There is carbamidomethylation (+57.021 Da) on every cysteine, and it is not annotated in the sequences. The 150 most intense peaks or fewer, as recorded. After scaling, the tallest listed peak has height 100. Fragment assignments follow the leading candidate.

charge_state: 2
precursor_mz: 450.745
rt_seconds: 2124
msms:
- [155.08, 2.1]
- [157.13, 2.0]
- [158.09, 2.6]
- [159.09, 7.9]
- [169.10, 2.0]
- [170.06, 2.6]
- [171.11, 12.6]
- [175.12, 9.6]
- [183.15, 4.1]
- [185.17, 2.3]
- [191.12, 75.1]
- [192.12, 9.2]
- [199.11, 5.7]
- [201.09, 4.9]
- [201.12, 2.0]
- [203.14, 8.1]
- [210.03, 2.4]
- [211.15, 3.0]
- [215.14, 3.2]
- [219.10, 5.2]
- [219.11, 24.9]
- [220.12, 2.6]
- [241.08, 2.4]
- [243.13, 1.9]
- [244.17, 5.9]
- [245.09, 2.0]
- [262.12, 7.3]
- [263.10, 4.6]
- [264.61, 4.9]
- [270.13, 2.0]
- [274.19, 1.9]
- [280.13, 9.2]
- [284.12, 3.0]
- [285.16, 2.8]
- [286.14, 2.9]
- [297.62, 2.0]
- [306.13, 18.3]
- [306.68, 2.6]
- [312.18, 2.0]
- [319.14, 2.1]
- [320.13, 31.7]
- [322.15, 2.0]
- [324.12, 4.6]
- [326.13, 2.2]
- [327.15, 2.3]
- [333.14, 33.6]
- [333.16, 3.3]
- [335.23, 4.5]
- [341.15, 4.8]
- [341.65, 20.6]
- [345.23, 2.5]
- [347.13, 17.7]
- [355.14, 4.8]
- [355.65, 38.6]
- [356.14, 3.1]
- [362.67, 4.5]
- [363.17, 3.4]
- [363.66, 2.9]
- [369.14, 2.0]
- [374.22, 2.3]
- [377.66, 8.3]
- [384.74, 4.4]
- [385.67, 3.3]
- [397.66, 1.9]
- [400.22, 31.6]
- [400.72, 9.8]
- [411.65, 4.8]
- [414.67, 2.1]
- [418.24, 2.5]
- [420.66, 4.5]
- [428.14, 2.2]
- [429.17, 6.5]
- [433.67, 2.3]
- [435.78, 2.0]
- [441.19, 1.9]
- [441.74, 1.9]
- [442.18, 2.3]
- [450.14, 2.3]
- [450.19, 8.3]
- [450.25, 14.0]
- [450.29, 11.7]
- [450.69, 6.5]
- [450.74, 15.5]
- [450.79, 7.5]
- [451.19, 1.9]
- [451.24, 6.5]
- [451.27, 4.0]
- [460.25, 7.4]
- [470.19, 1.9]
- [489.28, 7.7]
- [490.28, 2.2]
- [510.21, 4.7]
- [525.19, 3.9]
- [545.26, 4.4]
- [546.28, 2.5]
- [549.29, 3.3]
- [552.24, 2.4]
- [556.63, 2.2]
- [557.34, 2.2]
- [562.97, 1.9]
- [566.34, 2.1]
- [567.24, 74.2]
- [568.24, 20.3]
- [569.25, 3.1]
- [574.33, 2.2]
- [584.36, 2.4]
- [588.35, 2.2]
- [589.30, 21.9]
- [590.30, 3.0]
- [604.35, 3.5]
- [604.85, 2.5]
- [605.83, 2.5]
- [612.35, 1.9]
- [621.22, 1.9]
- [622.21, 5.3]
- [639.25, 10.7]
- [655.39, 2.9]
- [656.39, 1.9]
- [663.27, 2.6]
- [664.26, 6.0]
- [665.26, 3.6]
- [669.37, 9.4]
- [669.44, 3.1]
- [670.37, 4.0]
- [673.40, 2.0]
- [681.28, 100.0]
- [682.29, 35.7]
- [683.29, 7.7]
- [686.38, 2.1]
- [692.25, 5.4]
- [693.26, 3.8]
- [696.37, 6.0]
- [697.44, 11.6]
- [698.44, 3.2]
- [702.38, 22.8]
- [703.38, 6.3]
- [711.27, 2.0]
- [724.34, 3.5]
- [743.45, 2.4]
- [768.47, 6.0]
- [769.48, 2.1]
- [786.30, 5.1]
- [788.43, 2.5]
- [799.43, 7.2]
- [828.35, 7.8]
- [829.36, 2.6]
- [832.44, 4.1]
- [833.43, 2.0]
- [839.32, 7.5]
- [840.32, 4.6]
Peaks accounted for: 158.09 [y1-NH3+], 171.11 [a2+], 175.12 [y1+], 199.11 [b2+], 274.19 [y2+], 345.23 [y3+], 400.22 [y7++], 400.72 [y7++ M+1], 441.74 [precursor-H2O++], 450.74 [precursor++], 460.25 [y4+], 589.30 [y5+], 590.30 [y5+ M+1], 702.38 [y6+], 703.38 [y6+ M+1], 799.43 [y7+]
Likeliest peptide: TPLEDAVR [90%]
Modified residues: none | Chemical formula: C38H65N11O14 | Calculated monoisotopic mass: 899.4712 Da | Explained intensity: 14% | Bond coverage: 7 of 7 | From protein: Protein kinase domain-containing protein (CHLRE_12g507750v5, A0A2K3D2U5) | Position in protein: 93-100 | Species: Chlamydomonas reinhardtii | Observed mass: 899.475 Da

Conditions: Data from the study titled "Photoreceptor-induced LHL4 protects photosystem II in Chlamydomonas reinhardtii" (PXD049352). Species sampled: Chlamydomonas reinhardtii. The protease used was trypsin. Instrument for these spectra: Orbitrap Exploris 480.